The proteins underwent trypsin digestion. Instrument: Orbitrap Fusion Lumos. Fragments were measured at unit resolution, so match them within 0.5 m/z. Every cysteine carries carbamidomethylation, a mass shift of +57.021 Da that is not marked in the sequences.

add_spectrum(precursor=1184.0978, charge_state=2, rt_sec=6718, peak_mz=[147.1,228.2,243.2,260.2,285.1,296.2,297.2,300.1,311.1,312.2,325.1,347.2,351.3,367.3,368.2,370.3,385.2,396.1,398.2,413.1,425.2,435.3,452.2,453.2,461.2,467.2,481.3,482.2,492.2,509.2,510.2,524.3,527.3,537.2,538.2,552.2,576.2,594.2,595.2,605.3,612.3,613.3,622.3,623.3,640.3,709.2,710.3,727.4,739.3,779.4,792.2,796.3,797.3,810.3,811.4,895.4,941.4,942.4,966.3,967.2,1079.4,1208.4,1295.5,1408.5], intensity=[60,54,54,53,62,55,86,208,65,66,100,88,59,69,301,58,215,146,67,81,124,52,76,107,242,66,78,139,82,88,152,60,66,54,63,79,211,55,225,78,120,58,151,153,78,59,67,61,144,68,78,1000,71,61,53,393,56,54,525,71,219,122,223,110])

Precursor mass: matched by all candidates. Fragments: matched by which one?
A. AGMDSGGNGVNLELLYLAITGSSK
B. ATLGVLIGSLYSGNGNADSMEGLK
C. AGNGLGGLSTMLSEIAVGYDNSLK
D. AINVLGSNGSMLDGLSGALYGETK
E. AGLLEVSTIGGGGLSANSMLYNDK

Option C. How many b and y ions match? 4 for A, 4 for B, 19 for C, 4 for D and 3 for E.

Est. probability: 99%
Explained peaks:
- y1, 147.1
- y2, 260.2
- y3, 347.2
- y4, 461.2
- y5, 576.2
- y6, 739.3
- y7, 796.3
- y8, 895.4
- y9, 966.3
- y10, 1079.4
- y11, 1208.4
- y12, 1295.5
- y13, 1408.5
- b4, 300.1
- b5, 413.1
- b7, 527.3
- b8, 640.3
- b9, 727.4
- y7-NH3, 779.4
- b5-NH3, 396.1
- b6-H2O, 452.2
- b6-NH3, 453.2
- b7-H2O, 509.2
- b7-NH3, 510.2
- b8-H2O, 622.3
- b8-NH3, 623.3
- b9-H2O, 709.2
- b9-NH3, 710.3
- b10-H2O, 810.3
- b11-H2O, 941.4
- a5, 385.2
- a8, 612.3
- y7 iso1, 797.3
- y9 iso1, 967.2